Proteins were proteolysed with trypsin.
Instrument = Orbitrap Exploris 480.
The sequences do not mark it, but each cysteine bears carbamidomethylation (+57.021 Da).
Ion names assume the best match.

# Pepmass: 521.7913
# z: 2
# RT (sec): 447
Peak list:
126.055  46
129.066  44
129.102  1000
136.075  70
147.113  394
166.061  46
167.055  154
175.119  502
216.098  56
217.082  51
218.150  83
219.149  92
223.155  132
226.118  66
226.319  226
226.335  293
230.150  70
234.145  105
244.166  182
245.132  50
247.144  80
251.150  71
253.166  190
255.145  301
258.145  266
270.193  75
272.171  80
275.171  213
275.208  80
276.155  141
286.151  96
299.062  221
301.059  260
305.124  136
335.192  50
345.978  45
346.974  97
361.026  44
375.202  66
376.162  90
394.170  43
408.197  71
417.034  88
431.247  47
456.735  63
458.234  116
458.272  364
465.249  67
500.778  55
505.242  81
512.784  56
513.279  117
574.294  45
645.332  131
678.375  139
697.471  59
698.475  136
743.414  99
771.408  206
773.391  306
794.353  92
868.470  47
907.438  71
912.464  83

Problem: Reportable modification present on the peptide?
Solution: No, none to report.

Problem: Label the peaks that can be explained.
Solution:
175.12 → y1 +R
272.17 → y2 +P
574.29 → y5 +SSQ
645.33 → y6 +A
773.39 → y7 +Q
465.25 → y8 2+ +R
270.19 → b2 +IR
771.41 → b7
868.47 → b8 +P
255.15 → y2-NH3
912.46 → y8-NH3
456.74 → y8-NH3 2+
253.17 → b2-NH3
743.41 → a7
512.78 → precursor-H2O 2+
513.28 → precursor-NH3 2+

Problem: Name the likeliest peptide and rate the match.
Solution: {"IRQASSQPR": "very high, 99%"}

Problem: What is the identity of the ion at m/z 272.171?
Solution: m/z: 272.171 | Ion: y2 | Description: the last 2 residues (PR), charge 1+

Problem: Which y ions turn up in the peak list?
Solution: y1, y2, y5, y6, y7 and y8.

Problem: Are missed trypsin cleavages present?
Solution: It contains 1, located after R2.

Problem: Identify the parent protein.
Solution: Endophilin-A1 (Sh3gl2, O35179), residues 244 to 252.